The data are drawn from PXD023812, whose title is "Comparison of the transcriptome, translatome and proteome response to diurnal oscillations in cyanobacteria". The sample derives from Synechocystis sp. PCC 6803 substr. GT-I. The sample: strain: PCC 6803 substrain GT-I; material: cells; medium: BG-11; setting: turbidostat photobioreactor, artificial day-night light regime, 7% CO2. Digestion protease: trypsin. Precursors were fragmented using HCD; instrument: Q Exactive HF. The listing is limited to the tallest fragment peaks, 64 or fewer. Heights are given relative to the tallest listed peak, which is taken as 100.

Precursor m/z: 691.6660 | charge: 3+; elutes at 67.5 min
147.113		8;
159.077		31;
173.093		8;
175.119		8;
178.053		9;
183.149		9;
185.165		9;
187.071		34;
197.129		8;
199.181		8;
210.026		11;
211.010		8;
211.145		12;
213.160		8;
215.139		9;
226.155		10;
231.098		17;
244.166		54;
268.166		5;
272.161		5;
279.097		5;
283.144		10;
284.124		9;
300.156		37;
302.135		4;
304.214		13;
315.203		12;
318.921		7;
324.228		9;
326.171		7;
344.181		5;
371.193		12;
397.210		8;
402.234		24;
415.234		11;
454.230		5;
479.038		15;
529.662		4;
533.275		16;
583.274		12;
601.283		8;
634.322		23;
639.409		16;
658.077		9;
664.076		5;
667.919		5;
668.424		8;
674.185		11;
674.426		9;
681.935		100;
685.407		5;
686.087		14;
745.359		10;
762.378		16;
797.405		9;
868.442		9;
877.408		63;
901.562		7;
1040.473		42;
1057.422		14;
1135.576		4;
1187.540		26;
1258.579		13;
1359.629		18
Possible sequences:
#1 DALATEITAFYDQTMSAPK	99%
Modifications: none | Precursor mass error: -0.5 ppm | Explained intensity: 61% | Bonds covered: 16 of 18 | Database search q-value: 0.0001 | Protein match: Sll1268 protein (sll1268, P73549) | Protein's organism: Synechocystis sp.
Assigned peaks:
- y1, 147.11
- a2, 159.08
- internal-AT, 173.09
- b2, 187.07
- internal-IT-H2O, 197.13
- internal-IT, 215.14
- y2-H2O, 226.16
- internal-TE, 231.10
- y2, 244.17
- a3, 272.16
- internal-YD, 279.10
- internal-ATE-H2O, 284.12
- b3, 300.16
- internal-ATE, 302.14
- y3, 315.20
- internal-TEI-H2O, 326.17
- internal-TEI, 344.18
- b4, 371.19
- y4, 402.23
- b5-H2O, 454.23
- y5, 533.28
- b6-H2O, 583.27
- b6, 601.28
- y6, 634.32
- y7-NH3, 745.36
- y7, 762.38
- b8-H2O, 797.41
- b9-H2O, 868.44
- y8, 877.41
- y9, 1040.47
- y10, 1187.54
- y11, 1258.58
- y12, 1359.63